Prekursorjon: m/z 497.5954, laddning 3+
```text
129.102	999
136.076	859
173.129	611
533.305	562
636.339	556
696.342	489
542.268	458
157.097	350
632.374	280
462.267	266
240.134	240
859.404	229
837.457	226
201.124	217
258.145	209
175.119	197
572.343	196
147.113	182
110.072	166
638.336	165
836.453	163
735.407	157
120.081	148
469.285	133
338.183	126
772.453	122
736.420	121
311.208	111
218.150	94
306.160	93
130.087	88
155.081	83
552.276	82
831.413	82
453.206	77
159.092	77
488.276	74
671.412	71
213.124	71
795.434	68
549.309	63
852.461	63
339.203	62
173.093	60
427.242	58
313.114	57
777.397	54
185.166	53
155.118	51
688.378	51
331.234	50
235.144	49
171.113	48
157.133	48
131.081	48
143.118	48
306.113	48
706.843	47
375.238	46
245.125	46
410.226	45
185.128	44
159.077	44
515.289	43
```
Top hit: RGAAADPGYVASISR (0.99)
Modifications: none
Formula: C63H103N21O21
Matched intensity: 39%
Cleavages seen: 9 of 14
Neutral mass: 1489.764 Da
Explained peaks:
136.076 → imm(Y)
175.119 → y1
240.134 → internal VAS-H2O
245.125 → y2-NH3
258.145 → internal VAS
375.238 → y3
427.242 → b5
462.267 → y4
515.289 → y5-H2O
533.305 → y5
542.268 → b6
632.374 → y6
696.342 → b8
795.434 → y7
831.413 → a9
852.461 → y8
859.404 → b9

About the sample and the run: Derived from Ectocarpus siliculosus. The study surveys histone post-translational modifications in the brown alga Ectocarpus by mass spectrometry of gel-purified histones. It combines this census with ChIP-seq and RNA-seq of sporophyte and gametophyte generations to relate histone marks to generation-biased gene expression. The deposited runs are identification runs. Cleaved with trypsin. The fragmentation method was HCD, and the measurements were made on Q Exactive HF-X.